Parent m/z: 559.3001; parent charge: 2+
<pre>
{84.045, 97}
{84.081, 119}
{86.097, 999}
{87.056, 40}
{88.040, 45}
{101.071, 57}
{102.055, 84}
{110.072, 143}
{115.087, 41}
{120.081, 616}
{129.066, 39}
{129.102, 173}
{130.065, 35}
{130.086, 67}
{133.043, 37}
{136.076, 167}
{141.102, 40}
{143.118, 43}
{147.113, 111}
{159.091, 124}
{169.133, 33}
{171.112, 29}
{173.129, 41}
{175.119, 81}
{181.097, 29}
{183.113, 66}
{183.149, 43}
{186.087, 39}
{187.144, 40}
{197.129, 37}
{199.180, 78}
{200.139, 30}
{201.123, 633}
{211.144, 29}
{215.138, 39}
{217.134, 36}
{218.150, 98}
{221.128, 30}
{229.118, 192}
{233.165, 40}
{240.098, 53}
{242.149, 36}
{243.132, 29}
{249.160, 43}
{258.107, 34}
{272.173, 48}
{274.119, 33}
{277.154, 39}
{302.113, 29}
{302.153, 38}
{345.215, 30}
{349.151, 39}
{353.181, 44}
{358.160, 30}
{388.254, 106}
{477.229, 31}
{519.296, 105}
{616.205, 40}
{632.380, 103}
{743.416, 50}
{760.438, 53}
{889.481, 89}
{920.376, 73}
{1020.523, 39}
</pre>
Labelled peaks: 147.11 = y1+; 218.15 = y2+; 388.25 = y4+; 519.30 = y5+; 632.38 = y6+; 760.44 = y7+; 889.48 = y8+; 229.12 = b2+; 358.16 = b3+; 129.10 = y1-H2O+; 130.09 = y1-NH3+; 200.14 = y2-H2O+; 743.42 = y7-NH3+; 88.04 = a1+; 201.12 = a2+; 143.12 = internal-GI-CO; 171.11 = internal-GI; 215.14 = internal-LE-CO; 240.10 = internal-EQ-H2O; 242.15 = internal-QL; 243.13 = internal-LE; 258.11 = internal-EQ; 302.15 = internal-LMG; 84.05 = immonium E-H2O; 84.08 = immonium K-NH3; 86.10 = immonium L/I; 101.07 = immonium Q; 102.06 = immonium E
Possible identities: {"DLEQLMGIAK": 0.99}
Modified residues: none; Molecular formula: C48H84N12O16S; Mass error: +0.7 ppm; Bonds covered: 7 of 9; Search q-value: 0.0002; Precursor neutral mass: 1116.586 Da

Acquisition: The sample analysed here came from Mus musculus. Sample conditions: genotype: wild type. Proteins were subjected to digestion with trypsin. Run on Q Exactive Plus, fragmented with HCD.